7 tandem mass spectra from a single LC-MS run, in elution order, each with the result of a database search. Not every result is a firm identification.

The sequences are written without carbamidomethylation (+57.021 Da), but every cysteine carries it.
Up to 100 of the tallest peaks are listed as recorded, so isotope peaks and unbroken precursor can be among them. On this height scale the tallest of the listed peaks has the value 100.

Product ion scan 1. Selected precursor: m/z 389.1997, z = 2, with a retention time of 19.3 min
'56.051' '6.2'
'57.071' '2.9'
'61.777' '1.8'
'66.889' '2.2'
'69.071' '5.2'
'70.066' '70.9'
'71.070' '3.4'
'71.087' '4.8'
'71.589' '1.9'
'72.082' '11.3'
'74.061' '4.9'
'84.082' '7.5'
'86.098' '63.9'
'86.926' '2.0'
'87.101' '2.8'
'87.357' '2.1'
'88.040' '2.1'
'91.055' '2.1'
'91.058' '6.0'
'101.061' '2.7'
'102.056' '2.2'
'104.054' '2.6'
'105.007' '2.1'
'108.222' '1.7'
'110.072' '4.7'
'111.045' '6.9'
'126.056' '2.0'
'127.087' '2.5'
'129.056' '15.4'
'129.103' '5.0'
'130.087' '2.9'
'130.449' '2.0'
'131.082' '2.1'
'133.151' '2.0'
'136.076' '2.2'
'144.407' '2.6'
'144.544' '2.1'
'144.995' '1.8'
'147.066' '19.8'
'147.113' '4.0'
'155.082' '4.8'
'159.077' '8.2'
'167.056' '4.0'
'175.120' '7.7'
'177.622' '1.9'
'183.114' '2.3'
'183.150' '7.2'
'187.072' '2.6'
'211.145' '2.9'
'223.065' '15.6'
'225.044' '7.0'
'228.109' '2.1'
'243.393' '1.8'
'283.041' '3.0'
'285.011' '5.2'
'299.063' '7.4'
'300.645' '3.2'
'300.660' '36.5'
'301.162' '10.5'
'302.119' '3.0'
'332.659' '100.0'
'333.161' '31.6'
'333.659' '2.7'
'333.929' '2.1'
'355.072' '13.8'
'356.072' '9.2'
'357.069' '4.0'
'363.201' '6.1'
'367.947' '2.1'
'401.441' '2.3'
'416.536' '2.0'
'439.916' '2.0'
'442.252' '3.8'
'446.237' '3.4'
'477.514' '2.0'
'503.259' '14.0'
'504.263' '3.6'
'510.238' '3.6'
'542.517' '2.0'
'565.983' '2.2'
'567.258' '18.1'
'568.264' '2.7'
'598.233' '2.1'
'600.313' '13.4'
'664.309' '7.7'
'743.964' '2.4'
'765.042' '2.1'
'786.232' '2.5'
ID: IPGM[Oxidation]STR
Probability: 0.75
Alternatives: n/a
Peak assignments:
70.066  immonium P
71.070  immonium P isotope
74.061  immonium T
86.098  immonium L/I
87.101  immonium L/I isotope
104.054  immonium M
127.087  int(PG-CO)
155.082  int(PG)
175.120  y1+
183.150  a2+
211.145  b2+
300.660  y6-CH4SO++
301.162  y6-CH4SO++ isotope
302.119  int(PGM[Oxidation])
332.659  y6++
333.161  y6++ isotope
363.201  y3+
446.237  y4-CH4SO+
503.259  y5-CH4SO+
504.263  y5-CH4SO+ isotope
510.238  y4+
567.258  y5+
568.264  y5+ isotope
600.313  y6-CH4SO+
664.309  y6+

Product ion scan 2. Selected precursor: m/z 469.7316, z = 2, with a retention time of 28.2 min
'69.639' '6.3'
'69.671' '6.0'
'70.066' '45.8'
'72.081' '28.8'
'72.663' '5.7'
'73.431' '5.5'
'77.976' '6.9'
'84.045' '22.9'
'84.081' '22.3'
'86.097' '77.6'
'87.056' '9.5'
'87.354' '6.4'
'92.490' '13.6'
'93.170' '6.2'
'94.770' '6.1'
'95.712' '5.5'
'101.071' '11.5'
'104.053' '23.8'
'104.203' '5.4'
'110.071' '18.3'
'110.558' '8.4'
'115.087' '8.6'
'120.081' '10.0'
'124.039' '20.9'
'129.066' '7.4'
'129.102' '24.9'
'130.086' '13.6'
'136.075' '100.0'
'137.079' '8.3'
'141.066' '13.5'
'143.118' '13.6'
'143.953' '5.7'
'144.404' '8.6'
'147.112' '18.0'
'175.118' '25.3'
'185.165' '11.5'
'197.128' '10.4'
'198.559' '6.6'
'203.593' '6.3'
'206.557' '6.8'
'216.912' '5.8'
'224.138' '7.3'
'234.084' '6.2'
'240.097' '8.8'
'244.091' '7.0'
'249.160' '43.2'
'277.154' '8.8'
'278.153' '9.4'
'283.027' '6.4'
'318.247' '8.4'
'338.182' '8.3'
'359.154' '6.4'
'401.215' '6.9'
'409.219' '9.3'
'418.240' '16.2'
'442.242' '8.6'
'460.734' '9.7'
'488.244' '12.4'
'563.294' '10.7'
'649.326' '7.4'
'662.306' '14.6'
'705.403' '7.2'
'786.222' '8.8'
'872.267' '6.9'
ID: not identified

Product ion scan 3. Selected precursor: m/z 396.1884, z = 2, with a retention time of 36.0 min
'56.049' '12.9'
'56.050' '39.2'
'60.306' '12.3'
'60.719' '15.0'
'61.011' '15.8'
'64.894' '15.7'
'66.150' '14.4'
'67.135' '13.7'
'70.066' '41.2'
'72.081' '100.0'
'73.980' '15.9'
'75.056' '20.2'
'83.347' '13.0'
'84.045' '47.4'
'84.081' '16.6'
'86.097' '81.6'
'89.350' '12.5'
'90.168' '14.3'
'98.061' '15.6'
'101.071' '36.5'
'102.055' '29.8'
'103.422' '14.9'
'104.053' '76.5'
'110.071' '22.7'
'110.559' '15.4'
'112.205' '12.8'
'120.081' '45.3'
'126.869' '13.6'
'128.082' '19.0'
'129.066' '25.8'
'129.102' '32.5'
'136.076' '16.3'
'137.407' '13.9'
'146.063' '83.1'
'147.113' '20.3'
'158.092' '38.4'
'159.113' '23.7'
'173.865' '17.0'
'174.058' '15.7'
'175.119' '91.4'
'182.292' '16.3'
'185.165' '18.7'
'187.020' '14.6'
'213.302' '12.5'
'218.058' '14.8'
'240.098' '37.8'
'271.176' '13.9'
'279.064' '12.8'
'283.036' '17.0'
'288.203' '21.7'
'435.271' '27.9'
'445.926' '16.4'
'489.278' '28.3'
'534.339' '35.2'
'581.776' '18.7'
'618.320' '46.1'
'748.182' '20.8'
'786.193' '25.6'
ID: not identified

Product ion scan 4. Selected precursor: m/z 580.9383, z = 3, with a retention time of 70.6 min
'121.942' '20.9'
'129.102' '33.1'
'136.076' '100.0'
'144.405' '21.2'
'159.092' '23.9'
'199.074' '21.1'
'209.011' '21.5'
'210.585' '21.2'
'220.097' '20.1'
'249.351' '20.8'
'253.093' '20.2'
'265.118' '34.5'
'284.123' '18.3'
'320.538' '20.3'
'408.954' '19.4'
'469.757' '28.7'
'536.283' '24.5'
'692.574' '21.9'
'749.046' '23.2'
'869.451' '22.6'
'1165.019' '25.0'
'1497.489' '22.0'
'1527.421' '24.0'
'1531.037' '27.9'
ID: unassigned

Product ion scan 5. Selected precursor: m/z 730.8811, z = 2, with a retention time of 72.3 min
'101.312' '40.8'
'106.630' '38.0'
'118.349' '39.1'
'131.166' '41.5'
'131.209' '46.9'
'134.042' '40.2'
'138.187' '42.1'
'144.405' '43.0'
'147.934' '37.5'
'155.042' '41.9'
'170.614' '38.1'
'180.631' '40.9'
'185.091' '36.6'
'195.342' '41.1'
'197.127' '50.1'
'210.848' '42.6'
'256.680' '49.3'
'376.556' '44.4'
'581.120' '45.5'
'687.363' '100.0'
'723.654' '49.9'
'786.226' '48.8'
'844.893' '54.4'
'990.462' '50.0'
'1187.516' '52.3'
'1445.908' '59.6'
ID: unassigned

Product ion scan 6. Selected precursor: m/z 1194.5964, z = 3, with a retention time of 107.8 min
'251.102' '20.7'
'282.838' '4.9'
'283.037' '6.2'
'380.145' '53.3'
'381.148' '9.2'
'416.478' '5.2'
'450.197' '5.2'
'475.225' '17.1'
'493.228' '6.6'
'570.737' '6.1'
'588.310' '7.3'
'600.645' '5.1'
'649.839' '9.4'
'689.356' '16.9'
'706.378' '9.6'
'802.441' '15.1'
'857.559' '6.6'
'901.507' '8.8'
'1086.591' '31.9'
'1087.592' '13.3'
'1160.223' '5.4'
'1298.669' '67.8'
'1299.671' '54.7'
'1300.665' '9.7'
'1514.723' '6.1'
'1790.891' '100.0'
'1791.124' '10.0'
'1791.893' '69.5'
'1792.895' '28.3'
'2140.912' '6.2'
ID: no confident match

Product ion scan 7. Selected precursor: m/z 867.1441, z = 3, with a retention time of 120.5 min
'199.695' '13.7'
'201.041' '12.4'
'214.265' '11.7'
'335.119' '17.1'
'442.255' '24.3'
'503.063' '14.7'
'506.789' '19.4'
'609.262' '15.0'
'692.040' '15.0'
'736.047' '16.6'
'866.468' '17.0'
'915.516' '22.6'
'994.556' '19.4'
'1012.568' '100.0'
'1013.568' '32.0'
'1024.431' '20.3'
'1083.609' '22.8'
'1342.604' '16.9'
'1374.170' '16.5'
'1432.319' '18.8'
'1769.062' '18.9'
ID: no confident match

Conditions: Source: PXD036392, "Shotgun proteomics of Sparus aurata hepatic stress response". Origin (species): Sparus aurata. Conditions of this sample: material: liver; trial: hypoxia; time: 48 h. Enzyme used for proteolysis: trypsin. Instrument | Q Exactive.